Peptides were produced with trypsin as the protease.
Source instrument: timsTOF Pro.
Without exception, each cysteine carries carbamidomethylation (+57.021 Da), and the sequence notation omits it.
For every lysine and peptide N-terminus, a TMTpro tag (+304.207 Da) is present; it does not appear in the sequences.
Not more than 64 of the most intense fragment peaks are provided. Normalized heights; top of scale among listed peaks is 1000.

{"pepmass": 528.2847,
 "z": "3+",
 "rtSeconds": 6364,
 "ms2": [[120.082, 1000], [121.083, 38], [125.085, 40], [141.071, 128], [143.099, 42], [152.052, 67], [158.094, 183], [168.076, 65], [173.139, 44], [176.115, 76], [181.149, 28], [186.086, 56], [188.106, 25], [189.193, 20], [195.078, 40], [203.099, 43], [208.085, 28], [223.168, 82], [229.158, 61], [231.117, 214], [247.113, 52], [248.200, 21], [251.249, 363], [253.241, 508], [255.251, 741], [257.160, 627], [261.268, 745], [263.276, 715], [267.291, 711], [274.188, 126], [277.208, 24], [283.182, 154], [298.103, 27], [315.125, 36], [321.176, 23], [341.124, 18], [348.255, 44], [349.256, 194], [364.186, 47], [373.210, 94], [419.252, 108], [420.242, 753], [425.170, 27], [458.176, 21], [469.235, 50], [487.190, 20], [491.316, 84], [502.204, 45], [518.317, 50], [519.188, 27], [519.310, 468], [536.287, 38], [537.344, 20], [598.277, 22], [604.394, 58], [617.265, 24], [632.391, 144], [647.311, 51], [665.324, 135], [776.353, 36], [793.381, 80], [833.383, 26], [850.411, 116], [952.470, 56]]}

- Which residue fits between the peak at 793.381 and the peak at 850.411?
  Taking the difference yields 57.030, in agreement with glycine (G), residue mass 57.021.

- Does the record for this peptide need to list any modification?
  No, none.

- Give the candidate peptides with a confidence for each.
  DVLTGQEFDVR (prob. 99%)

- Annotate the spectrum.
  120.082 immonium F | 420.242 b1 | 257.160 y2-NH3 | 519.310 b2 | 158.094 y1-NH3 | 632.391 b3 | 665.324 y5 | 274.188 y2 | 850.411 y7 | 491.316 a2 | 793.381 y6 | 604.394 a3 | 647.311 y5-H2O | 536.287 y4 | 776.353 y6-NH3 | 833.383 y7-NH3

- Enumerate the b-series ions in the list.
  b1, b2 and b3.

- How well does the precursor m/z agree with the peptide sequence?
  The m/z should be 528.2847 in theory, so the error is 0.0 ppm.

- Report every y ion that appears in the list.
  y2, y4, y5, y6 and y7.